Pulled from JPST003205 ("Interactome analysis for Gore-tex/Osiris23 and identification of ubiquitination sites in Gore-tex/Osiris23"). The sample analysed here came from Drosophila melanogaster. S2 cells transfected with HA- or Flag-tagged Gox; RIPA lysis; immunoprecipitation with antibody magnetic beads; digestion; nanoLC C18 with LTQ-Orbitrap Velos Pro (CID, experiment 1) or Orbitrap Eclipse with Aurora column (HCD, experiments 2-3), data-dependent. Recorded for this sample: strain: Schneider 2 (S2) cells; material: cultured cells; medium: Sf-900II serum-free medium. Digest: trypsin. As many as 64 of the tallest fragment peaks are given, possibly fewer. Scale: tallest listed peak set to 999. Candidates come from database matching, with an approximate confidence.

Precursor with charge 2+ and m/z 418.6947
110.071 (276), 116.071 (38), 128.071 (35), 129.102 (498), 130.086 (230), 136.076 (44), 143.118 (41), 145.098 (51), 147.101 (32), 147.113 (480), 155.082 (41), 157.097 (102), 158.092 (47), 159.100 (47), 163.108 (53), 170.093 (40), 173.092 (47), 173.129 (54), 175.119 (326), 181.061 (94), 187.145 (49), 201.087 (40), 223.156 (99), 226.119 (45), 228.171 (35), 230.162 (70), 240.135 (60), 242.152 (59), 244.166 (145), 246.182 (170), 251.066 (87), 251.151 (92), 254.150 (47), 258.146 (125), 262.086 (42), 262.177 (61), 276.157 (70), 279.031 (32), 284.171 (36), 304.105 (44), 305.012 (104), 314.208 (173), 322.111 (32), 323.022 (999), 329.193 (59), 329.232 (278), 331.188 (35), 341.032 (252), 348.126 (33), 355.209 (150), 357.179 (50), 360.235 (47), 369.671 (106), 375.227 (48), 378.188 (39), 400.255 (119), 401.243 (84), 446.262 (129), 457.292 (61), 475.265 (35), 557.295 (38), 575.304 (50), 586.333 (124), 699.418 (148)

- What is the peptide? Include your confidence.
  {"NM[Oxidation]EAVEK": 0.99}

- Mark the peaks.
  129.102 [y(1)-H2O]; 147.113 [y(1)]; 130.086 [y(1)-NH3]; 446.262 [y(4)]; 258.146 [y(2)-H2O]; 276.157 [y(2)]; 575.304 [y(5)]; 375.227 [y(3)]; 262.086 [b(2)]; 557.295 [y(5)-H2O]

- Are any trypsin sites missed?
  No site was missed.

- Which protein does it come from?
  Moesin/ezrin/radixin homolog 1 (Moe, P46150), residues 402 to 408 (not unique: other genes encoding it, 1).